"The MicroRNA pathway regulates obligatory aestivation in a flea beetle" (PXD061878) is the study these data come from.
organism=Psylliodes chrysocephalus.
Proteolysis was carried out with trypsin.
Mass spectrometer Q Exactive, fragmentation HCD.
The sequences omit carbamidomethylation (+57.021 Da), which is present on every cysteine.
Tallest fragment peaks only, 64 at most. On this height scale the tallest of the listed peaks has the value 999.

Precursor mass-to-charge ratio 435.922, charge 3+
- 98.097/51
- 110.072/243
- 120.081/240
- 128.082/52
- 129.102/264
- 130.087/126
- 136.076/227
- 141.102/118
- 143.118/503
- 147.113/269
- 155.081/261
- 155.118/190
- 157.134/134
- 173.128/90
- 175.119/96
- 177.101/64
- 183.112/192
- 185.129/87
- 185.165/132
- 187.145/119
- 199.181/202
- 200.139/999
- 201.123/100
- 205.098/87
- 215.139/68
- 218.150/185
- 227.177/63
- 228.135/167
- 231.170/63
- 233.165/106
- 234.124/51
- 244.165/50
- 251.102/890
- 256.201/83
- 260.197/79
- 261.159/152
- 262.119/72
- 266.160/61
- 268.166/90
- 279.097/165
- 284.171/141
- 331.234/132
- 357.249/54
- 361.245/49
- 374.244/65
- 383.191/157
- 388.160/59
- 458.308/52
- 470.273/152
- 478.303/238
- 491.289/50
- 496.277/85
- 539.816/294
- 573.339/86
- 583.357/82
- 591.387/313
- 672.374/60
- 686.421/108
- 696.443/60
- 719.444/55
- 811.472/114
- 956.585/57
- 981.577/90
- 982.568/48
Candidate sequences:
1. NIPGIDLISVHK [confident]
Modifications: none | Explained intensity: 35% | Bonds covered: 8 of 11 | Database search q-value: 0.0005 | Source protein: Large ribosomal subunit protein uL4 C-terminal domain-containing protein (PSYICH_LOCUS5565, A0A9P0CRF0) | Taxon: Psylliodes chrysocephalus | Observed mass: 1304.744 Da | Order taken from the database: N1-I2, G4-I5, S9-V10
Annotated peaks:
imm H 110.07
y1-H2O 129.10
y1-NH3 130.09
y1 147.11
a2 200.14
b2 228.14
y2-H2O 266.16
internal IPG 268.17
y2 284.17
internal PGID 383.19
y4 470.27
y9²⁺ 491.29
internal PGIDL 496.28
y10²⁺ 539.82
y5 583.36
y6 696.44
y7 811.47
y9 981.58